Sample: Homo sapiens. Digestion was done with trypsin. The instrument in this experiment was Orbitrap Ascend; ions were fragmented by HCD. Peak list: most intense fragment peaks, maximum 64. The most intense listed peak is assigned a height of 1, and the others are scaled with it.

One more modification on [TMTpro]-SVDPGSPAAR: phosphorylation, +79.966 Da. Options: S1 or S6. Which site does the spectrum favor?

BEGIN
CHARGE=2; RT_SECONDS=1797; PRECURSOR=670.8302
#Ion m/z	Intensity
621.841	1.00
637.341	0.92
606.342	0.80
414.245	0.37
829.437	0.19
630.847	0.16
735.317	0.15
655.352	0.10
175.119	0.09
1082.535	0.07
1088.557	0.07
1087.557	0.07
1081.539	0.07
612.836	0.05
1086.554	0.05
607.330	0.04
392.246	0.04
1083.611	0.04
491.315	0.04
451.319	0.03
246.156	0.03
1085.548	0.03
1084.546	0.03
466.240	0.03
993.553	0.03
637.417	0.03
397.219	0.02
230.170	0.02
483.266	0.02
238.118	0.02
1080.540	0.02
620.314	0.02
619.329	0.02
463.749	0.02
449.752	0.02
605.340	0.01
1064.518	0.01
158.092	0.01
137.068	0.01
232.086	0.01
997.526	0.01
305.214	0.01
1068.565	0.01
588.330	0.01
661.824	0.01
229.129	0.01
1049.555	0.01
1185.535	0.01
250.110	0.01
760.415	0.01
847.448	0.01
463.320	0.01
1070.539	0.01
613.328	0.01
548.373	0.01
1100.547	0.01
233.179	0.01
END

A fit to b1 at 392.246, b3 at 606.342 and y7 at 735.317 is obtained with S6 and not with S1. The site is S6, and the peptide is written [TMTpro]-SVDPGS[Phospho]PAAR.

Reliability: confident, 99%
What each peak is: 158.092 = y1-NH3, 175.119 = y1, 229.129 = y2-NH3, 246.156 = y2, 305.214 = intact tag, 392.246 = b1, 397.219 = y4-NH3, 414.245 = y4, 463.320 = a2, 483.266 = y5-H3PO4, 491.315 = b2, 588.330 = b3-H2O, 606.342 = b3, 621.841 = parent-H3PO4^2, 637.341 = y7-H3PO4, 661.824 = parent-H2O^2, 735.317 = y7, 760.415 = b5, 829.437 = b6-H3PO4, 997.526 = b8-H3PO4, 1068.565 = b9-H3PO4